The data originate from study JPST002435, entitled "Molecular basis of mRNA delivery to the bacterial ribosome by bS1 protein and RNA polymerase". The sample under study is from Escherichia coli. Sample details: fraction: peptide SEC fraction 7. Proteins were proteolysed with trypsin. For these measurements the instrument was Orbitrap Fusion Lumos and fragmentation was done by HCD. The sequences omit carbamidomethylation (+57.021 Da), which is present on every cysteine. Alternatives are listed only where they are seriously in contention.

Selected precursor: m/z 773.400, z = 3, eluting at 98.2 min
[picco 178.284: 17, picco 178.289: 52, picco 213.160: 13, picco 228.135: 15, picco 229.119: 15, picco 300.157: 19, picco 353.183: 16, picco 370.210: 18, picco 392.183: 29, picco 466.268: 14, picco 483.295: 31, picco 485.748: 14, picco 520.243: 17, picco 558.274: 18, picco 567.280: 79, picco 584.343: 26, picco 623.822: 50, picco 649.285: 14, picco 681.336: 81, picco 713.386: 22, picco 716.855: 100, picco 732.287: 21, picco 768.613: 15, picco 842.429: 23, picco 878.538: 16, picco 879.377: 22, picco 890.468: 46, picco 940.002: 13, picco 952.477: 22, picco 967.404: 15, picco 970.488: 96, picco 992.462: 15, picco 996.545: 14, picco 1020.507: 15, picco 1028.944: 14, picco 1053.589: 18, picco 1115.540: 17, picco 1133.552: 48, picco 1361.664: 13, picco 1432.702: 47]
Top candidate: NLIGAYCTSLDMTGFSITLLK (about even)
Peak annotations: 228.135 -> b2+, 713.386 -> y13++, 878.538 -> y8+, 952.477 -> y17-NH3++